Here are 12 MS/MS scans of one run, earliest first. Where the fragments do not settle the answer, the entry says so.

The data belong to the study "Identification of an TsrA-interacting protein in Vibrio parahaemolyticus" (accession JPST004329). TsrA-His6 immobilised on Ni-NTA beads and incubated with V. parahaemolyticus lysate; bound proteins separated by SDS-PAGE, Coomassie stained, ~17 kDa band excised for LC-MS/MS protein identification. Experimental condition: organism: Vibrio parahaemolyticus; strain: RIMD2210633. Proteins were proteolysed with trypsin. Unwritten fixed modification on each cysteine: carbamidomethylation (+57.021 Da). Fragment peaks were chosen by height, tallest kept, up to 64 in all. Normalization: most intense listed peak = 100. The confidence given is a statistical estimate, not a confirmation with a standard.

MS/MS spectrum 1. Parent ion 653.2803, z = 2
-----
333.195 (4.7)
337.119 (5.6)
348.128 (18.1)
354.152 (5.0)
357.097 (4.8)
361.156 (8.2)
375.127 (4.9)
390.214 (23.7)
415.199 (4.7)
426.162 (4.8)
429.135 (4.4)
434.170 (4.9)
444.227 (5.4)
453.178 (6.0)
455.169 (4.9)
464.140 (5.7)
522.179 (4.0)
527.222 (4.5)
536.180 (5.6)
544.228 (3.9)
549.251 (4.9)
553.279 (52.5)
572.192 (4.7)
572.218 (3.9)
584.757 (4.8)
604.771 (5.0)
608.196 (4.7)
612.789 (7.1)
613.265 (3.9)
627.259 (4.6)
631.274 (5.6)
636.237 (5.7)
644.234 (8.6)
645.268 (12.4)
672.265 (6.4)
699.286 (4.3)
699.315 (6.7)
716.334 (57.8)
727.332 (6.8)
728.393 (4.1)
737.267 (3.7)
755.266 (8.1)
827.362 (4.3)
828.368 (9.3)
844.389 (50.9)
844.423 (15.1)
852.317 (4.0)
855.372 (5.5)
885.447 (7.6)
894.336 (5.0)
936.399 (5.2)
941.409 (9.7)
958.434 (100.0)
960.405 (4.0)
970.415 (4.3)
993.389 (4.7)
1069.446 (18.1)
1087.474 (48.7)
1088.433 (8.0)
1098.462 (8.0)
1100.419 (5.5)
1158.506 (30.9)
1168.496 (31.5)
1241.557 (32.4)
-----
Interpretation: M[+15.9949]AENQYYGTGR [very high, 99%]
Annotated peaks: b3 348.128; y4 390.214; y5 553.279; b5-H2O 572.218; y6-NH3 699.315; y6 716.334; y7-NH3 827.362; y7 844.389; y8-NH3 941.409; y8 958.434; y9 1087.474; y10 1158.506

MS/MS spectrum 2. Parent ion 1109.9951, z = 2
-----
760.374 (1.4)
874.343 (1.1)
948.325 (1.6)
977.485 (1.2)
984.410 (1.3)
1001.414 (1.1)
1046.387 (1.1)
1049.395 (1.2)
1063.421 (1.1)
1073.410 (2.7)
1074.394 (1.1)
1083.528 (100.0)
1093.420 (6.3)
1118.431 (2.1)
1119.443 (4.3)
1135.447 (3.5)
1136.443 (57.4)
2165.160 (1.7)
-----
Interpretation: KDGSYSM[+15.9949]YGMSVEGSTFPLF [low, 50%] or KDGSYSMYGM[+15.9949]SVEGSTFPLF [very low, 10%]
Annotated peaks (first sequence): y10 1083.528; b10-H2O 1118.431; b10 1136.443

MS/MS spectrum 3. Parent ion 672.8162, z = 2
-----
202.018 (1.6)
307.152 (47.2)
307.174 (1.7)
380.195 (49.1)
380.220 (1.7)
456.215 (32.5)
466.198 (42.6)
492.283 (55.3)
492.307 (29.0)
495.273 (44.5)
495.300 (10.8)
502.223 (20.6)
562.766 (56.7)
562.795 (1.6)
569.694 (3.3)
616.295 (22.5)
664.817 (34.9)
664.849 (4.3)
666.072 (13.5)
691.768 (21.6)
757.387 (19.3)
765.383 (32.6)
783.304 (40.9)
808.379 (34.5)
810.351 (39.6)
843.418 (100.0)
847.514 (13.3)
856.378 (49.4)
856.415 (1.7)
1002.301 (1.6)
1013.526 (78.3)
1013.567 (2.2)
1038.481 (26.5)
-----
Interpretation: DSEGLSQHLACK [high, 85%]
Annotated peaks: b5 502.223; y7 843.418; y9 1013.526; b10 1038.481

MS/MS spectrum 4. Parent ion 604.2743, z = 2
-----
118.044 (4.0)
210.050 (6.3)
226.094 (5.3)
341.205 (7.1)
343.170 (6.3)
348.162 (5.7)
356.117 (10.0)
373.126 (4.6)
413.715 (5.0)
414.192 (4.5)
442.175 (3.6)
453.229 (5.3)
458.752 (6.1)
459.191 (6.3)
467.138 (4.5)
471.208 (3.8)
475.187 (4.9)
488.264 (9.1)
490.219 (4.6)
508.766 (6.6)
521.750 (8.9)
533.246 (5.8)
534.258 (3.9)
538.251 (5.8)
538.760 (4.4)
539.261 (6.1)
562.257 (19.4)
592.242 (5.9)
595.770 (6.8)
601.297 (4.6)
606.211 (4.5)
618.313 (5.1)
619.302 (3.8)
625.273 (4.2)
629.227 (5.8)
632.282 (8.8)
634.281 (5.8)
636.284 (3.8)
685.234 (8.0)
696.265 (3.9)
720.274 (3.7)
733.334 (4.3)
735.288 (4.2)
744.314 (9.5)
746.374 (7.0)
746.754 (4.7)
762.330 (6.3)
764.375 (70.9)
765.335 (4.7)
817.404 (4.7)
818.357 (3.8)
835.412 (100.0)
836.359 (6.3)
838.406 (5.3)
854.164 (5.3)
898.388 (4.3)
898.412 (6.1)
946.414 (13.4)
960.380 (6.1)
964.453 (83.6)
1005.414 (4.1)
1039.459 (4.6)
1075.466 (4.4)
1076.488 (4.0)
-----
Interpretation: DQEAFEFHGK [high, 85%]
Annotated peaks: y4 488.264; y9-NH3²⁺ 538.251; y6 764.375; y7-H2O 817.404; y7 835.412; y8 964.453

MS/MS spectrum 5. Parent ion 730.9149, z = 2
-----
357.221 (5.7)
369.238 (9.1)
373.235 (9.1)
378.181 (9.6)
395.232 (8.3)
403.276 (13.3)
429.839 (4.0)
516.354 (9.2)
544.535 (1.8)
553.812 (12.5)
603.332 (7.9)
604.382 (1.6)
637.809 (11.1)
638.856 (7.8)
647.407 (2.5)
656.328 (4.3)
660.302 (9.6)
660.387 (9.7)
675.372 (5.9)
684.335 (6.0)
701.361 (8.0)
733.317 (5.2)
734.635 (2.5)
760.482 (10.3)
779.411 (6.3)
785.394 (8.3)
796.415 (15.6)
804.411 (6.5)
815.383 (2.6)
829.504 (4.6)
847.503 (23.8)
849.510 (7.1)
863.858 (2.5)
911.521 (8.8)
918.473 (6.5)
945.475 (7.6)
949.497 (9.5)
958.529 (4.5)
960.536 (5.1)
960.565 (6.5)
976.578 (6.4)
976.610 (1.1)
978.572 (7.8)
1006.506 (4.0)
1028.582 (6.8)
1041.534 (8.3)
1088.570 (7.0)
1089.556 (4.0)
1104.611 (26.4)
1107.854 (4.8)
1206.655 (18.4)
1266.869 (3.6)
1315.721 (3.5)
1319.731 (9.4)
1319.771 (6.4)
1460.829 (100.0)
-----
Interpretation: AAITEQSIMLKQK [high, 90%]
Annotated peaks: y4 516.354; y10²⁺ 603.332; y6 760.482; b8-H2O 796.415; y7-H2O 829.504; y7 847.503; b9 945.475; y8-NH3 958.529; b10-NH3 1041.534; y9 1104.611

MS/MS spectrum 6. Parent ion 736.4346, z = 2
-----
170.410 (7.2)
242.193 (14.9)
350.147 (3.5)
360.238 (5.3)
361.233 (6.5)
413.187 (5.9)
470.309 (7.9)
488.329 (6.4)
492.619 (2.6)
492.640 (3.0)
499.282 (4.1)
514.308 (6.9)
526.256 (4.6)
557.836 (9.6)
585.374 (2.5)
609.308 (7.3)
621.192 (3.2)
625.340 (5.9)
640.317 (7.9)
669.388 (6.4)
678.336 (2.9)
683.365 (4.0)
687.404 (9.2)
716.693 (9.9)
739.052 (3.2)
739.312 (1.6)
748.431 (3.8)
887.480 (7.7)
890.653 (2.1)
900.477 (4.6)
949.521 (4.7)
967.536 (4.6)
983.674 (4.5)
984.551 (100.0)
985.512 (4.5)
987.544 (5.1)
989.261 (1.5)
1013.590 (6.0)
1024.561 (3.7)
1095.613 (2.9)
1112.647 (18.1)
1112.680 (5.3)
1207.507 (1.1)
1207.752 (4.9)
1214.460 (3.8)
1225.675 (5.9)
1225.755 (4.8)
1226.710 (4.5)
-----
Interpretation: VFIKPGSGNIVVNK [high, 90%]
Annotated peaks: b4-H2O 470.309; b4 488.329; b5 585.374; y6-NH3 669.388; y9 887.480; b9 900.477; y10-NH3 967.536; y10 984.551; b10 1013.590; b11-NH3 1095.613; b11 1112.647

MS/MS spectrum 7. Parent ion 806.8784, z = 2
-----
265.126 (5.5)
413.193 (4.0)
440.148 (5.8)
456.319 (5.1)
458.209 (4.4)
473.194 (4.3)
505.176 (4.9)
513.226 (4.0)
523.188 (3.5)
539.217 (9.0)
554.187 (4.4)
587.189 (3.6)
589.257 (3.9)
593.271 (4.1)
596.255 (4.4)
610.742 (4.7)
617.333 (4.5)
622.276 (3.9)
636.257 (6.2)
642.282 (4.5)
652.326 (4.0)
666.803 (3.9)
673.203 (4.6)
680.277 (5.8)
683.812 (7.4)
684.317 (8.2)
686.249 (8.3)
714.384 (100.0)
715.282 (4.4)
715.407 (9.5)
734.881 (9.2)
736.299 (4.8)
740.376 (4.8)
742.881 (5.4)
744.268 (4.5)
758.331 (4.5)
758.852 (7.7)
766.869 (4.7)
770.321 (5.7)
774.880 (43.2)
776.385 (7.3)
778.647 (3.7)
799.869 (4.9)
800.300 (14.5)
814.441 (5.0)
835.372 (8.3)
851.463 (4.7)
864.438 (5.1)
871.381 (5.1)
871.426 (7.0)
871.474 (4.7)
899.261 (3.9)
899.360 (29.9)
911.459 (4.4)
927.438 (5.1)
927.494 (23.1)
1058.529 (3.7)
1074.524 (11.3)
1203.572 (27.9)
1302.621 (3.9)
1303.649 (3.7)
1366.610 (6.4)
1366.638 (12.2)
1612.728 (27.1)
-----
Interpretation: VM[+15.9949]YEM[+15.9949]GGVPEELAR [very high, 99%]
Annotated peaks: internal-M[+15.9949]YE 440.148; b4 539.217; internal-M[+15.9949]YEM[+15.9949] 587.189; y11-H2O²⁺ 593.271; y5 617.333; y12²⁺ 683.812; y12²⁺ M+1 684.317; b5 686.249; y6 714.384; b7-CH4SO 736.299; p-CH4SO²⁺ 774.880; b7 800.300; b8-CH4SO 835.372; b8 899.360; y9 927.494; y10 1074.524; y11 1203.572; y12 1366.638

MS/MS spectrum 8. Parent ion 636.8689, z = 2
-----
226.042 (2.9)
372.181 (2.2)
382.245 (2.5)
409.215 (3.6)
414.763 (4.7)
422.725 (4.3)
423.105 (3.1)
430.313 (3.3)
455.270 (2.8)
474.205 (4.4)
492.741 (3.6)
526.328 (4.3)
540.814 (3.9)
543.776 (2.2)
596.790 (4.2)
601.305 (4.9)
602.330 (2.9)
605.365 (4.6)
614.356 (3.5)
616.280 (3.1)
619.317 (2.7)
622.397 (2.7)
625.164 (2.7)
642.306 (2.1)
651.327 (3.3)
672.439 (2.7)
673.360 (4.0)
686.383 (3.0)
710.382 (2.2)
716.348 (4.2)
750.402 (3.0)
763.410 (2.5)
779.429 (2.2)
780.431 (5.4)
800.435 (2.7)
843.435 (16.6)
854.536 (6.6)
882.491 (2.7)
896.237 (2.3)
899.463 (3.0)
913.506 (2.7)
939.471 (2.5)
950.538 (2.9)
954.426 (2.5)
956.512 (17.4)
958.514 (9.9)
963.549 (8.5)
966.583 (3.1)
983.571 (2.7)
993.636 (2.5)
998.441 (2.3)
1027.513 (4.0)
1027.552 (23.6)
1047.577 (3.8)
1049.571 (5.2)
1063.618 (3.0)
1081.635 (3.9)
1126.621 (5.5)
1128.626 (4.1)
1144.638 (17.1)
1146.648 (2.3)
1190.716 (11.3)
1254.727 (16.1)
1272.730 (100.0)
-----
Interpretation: KPEM[+15.9949]VLELAVK [very high, 99%]
Annotated peaks: b5 601.305; y6 672.439; b7-CH4SO 779.429; b7 843.435; y8-CH4SO 854.536; b8-NH3 939.471; b8 956.512; b9 1027.552; y9 1047.577; b10 1126.621; y10 1144.638; p 1272.730

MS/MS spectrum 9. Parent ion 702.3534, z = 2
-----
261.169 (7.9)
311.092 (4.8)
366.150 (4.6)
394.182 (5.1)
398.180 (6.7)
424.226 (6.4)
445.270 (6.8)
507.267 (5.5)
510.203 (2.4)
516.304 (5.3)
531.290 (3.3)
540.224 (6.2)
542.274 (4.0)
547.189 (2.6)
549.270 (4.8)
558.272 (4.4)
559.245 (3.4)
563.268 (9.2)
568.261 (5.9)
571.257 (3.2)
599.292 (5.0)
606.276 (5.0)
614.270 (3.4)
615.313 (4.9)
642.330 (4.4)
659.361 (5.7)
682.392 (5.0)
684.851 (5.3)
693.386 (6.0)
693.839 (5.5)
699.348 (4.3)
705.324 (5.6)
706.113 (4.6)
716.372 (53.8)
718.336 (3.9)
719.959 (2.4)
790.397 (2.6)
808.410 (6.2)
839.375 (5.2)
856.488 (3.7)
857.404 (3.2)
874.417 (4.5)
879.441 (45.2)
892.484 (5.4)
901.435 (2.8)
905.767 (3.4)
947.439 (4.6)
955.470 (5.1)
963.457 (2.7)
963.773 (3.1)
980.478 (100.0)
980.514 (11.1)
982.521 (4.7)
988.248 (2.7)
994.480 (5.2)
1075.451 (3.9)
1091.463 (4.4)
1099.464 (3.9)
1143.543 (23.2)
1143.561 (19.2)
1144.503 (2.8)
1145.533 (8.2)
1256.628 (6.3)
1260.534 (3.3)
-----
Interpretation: FLYTYGQVGAER [very high, 99%]
Annotated peaks: b3 424.226; b4-H2O 507.267; y5 531.290; y10-H2O²⁺ 563.268; y6-NH3 642.330; p-NH3²⁺ 693.839; y7-NH3 699.348; y7 716.372; y8 879.441; b8-NH3 955.470; y9-NH3 963.457; y9 980.478; y10 1143.543; y11 1256.628

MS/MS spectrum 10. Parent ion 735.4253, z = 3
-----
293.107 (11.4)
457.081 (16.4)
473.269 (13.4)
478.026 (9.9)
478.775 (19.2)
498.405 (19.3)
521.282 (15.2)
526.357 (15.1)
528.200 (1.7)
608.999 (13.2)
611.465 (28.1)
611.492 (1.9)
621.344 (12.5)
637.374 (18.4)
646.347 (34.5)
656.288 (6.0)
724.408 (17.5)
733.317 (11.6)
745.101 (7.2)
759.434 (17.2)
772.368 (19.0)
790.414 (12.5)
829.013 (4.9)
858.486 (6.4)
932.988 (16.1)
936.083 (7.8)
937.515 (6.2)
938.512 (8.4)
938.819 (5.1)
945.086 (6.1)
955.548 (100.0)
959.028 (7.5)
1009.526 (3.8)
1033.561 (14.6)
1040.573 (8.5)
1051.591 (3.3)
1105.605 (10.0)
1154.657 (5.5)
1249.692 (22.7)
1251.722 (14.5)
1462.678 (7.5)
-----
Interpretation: PINVVNSVNLAQPVIPESSVK [high, 90%]
Annotated peaks: b6 637.374; y6 646.347; b7 724.408; y7 759.434; y8 858.486; b9 937.515; y9-NH3 938.512; y9 955.548; b10-NH3 1033.561; y11 1154.657; b12 1249.692

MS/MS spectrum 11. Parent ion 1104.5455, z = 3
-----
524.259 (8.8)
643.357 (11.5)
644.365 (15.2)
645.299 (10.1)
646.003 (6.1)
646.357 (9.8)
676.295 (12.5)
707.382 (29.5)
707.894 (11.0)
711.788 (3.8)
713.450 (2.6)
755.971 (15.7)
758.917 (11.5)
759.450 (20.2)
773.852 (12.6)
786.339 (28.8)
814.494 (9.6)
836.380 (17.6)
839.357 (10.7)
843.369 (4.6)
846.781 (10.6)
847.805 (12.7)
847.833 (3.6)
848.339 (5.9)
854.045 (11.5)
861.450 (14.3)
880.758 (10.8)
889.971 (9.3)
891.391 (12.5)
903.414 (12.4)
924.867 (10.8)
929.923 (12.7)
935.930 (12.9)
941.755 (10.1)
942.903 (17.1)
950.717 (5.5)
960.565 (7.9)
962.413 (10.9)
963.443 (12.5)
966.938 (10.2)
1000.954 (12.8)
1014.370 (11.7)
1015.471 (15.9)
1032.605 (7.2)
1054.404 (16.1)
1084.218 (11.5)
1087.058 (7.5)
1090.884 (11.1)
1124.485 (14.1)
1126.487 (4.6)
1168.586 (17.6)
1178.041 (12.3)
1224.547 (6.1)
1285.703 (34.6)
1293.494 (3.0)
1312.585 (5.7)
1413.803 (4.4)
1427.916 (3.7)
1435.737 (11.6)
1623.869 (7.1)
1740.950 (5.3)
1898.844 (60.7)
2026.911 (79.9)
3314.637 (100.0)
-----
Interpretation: [-17.0265]-QHGHEEFIYVSGGM[+15.9949]VEVQPGTATVLADTAIR [low, 60%]
Annotated peaks: y13²⁺ 643.357; y6 646.357; y14²⁺ 707.382; y7 759.450; b14²⁺ 786.339; b7 848.339; b16-H2O²⁺ 891.391; b9 1124.485; y13 1285.703; y16-H2O 1623.869; y17 1740.950; b17 1898.844; b18 2026.911

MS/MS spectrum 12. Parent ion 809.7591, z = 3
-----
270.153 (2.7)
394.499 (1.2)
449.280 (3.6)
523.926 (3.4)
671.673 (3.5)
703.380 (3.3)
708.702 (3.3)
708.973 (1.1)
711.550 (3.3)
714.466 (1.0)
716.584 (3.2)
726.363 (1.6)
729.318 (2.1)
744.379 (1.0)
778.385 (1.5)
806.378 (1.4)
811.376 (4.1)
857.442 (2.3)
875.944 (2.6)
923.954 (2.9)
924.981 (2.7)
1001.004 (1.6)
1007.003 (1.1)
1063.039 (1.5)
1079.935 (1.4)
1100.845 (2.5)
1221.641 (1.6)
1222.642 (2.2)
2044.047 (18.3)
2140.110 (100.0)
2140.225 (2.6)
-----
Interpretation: SSIPPVYDYAINHLLSEHPFK [high, 90%]
Annotated peaks: y12²⁺ 703.380; y6-H2O 726.363; b7 744.379; y7 857.442; y15²⁺ 923.954; y10 1221.641; y10 M+1 1222.642; y18 2140.110